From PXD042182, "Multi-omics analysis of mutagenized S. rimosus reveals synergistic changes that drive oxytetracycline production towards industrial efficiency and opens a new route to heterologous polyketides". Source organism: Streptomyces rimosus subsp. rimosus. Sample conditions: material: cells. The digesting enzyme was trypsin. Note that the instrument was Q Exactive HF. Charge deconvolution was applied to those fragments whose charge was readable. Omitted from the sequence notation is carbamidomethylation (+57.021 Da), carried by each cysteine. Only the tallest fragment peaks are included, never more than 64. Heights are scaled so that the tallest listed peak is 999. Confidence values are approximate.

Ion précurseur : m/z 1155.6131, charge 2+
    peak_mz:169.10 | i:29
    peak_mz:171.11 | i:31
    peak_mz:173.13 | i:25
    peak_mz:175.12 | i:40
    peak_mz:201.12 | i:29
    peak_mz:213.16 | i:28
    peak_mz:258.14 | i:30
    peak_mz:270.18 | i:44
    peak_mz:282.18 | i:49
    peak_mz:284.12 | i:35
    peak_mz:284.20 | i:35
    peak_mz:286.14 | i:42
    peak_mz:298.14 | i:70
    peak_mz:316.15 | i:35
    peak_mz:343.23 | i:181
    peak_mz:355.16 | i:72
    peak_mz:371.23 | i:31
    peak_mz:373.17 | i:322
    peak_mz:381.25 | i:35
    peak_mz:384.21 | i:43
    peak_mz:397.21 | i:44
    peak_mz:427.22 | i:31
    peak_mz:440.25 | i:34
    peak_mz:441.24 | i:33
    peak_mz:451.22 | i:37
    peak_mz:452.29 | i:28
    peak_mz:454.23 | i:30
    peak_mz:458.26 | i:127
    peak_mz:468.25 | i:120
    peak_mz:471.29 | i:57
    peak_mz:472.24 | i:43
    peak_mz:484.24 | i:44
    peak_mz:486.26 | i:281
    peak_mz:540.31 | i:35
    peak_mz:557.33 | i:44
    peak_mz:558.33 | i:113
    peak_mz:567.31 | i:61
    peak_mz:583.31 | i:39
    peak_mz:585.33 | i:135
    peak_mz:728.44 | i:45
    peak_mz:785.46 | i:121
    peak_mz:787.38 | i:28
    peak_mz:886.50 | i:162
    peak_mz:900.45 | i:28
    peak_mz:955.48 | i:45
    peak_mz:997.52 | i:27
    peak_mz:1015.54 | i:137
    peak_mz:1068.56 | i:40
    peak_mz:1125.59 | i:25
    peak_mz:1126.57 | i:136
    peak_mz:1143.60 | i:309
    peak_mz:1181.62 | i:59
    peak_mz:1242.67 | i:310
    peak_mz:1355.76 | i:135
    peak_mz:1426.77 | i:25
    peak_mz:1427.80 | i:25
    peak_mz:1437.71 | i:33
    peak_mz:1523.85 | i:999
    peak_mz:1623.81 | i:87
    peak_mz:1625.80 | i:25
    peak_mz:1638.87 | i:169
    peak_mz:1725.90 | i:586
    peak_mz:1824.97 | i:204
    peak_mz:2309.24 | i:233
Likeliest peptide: DSLGLVSDPALVQETGGLSGAPVK (0.99)
Calculated monoisotopic mass: 2309.2115 Da; Mass error: +0.1 ppm; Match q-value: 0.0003; Source protein: Dihydroorotate dehydrogenase (quinone) (pyrD, A0ABY3ZBJ7); Neutral mass: 2309.212 Da; Order taken from the database: D1-L3, P9-A10, G17-L18, G20-A21, P22-K24
Labelled peaks:
    peak_mz:169.10 | i:29 | annotation:int(PA)
    peak_mz:171.11 | i:31 | annotation:int(LG)
    peak_mz:173.13 | i:25 | annotation:int(SL-CO)
    peak_mz:175.12 | i:40 | annotation:?
    peak_mz:201.12 | i:29 | annotation:int(SL)
    peak_mz:213.16 | i:28 | annotation:int(LV)
    peak_mz:258.14 | i:30 | annotation:int(SLG)
    peak_mz:270.18 | i:44 | annotation:int(GLV)
    peak_mz:282.18 | i:49 | annotation:int(PAL)
    peak_mz:284.12 | i:35 | annotation:int(DPA)
    peak_mz:284.20 | i:35 | annotation:int(LGL)
    peak_mz:286.14 | i:42 | annotation:?
    peak_mz:298.14 | i:70 | annotation:b3-H2O
    peak_mz:316.15 | i:35 | annotation:b3
    peak_mz:343.23 | i:181 | annotation:y3
    peak_mz:355.16 | i:72 | annotation:b4-H2O
    peak_mz:371.23 | i:31 | annotation:int(SLGL)
    peak_mz:373.17 | i:322 | annotation:b4
    peak_mz:381.25 | i:35 | annotation:int(PALV)
    peak_mz:384.21 | i:43 | annotation:?
    peak_mz:397.21 | i:44 | annotation:int(DPAL)
    peak_mz:427.22 | i:31 | annotation:?
    peak_mz:440.25 | i:34 | annotation:?
    peak_mz:441.24 | i:33 | annotation:?
    peak_mz:451.22 | i:37 | annotation:?
    peak_mz:452.29 | i:28 | annotation:?
    peak_mz:454.23 | i:30 | annotation:?
    peak_mz:458.26 | i:127 | annotation:a5
    peak_mz:468.25 | i:120 | annotation:b5-H2O
    peak_mz:471.29 | i:57 | annotation:y5
    peak_mz:472.24 | i:43 | annotation:?
    peak_mz:484.24 | i:44 | annotation:?
    peak_mz:486.26 | i:281 | annotation:b5
    peak_mz:540.31 | i:35 | annotation:?
    peak_mz:557.33 | i:44 | annotation:a6
    peak_mz:558.33 | i:113 | annotation:y6
    peak_mz:567.31 | i:61 | annotation:b6-H2O
    peak_mz:583.31 | i:39 | annotation:?
    peak_mz:585.33 | i:135 | annotation:b6
    peak_mz:728.44 | i:45 | annotation:y8
    peak_mz:785.46 | i:121 | annotation:y9
    peak_mz:787.38 | i:28 | annotation:b8
    peak_mz:886.50 | i:162 | annotation:y10
    peak_mz:900.45 | i:28 | annotation:?
    peak_mz:955.48 | i:45 | annotation:b10
    peak_mz:997.52 | i:27 | annotation:?
    peak_mz:1015.54 | i:137 | annotation:y11
    peak_mz:1068.56 | i:40 | annotation:b11
    peak_mz:1125.59 | i:25 | annotation:y12-H2O
    peak_mz:1126.57 | i:136 | annotation:y12-NH3
    peak_mz:1143.60 | i:309 | annotation:y12
    peak_mz:1181.62 | i:59 | annotation:?
    peak_mz:1242.67 | i:310 | annotation:y13
    peak_mz:1355.76 | i:135 | annotation:y14
    peak_mz:1426.77 | i:25 | annotation:?
    peak_mz:1427.80 | i:25 | annotation:?
    peak_mz:1437.71 | i:33 | annotation:?
    peak_mz:1523.85 | i:999 | annotation:y16
    peak_mz:1623.81 | i:87 | annotation:?
    peak_mz:1625.80 | i:25 | annotation:?
    peak_mz:1638.87 | i:169 | annotation:y17
    peak_mz:1725.90 | i:586 | annotation:y18
    peak_mz:1824.97 | i:204 | annotation:y19
    peak_mz:2309.24 | i:233 | annotation:?